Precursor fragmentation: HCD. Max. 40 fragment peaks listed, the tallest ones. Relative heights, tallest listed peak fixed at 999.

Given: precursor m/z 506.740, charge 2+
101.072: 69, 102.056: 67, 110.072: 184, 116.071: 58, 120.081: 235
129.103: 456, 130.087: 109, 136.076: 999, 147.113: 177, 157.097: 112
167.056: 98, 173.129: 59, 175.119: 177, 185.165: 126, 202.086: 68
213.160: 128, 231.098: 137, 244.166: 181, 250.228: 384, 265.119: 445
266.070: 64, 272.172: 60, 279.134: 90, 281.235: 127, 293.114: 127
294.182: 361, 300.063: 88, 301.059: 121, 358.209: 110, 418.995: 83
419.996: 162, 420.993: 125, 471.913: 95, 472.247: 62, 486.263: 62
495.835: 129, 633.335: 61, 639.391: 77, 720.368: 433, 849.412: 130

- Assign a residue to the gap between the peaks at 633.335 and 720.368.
  Measured gap 87.033 versus residue mass 87.032: a match to serine (S).

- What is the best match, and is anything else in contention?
  YESFQNPK (99%)

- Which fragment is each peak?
  147.113 -> y1; 244.166 -> y2; 358.209 -> y3; 486.263 -> y4; 633.335 -> y5; 720.368 -> y6; 849.412 -> y7; 293.114 -> b2; 129.103 -> y1-18; 130.087 -> y1-17; 265.119 -> a2; 101.072 -> Q immonium; 102.056 -> E immonium; 120.081 -> F immonium; 136.076 -> Y immonium

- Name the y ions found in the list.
  y1, y2, y3, y4, y5, y6 and y7.

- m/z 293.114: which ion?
  That's b2 at m/z 293.114, in other words the first 2 residues (YE), charge 1+.

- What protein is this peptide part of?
  Peroxisomal ATPase PEX1 (PEX1, O43933), residues 1257 to 1264.